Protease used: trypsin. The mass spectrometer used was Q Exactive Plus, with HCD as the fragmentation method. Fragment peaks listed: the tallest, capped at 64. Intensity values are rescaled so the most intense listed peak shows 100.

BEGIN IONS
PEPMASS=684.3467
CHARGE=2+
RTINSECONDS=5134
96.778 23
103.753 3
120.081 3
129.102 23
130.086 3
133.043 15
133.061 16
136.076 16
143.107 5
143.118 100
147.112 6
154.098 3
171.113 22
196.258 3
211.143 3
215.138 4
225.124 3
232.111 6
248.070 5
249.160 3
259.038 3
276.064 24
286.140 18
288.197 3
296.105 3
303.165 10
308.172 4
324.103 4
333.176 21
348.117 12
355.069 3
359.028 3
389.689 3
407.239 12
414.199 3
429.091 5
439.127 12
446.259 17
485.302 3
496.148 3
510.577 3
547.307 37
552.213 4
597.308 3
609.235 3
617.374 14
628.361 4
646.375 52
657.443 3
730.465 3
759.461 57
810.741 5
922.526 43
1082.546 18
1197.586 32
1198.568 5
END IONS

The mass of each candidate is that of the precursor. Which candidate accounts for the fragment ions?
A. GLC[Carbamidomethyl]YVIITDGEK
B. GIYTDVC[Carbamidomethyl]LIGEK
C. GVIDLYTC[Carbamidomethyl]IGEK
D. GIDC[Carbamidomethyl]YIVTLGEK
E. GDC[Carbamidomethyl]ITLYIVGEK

Choice D (GIDC[Carbamidomethyl]YIVTLGEK).

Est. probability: 99%
Labelled peaks: 129.10 -> y1-H2O, 130.09 -> y1-NH3, 133.04 -> imm C(cam), 136.08 -> imm Y, 143.12 -> a2, 147.11 -> y1, 171.11 -> b2, 215.14 -> int. TL, 248.07 -> int. DC[Carbamidomethyl]-CO, 276.06 -> int. DC[Carbamidomethyl], 286.14 -> b3, 296.11 -> int. C[Carbamidomethyl]Y-CO, 324.10 -> int. C[Carbamidomethyl]Y, 333.18 -> y3, 439.13 -> int. DC[Carbamidomethyl]Y, 446.26 -> y4, 547.31 -> y5, 552.21 -> int. IDC[Carbamidomethyl]Y, 609.24 -> b5, 628.36 -> y6-H2O, 646.38 -> y6, 759.46 -> y7, 922.53 -> y8, 1082.55 -> y9, 1197.59 -> y10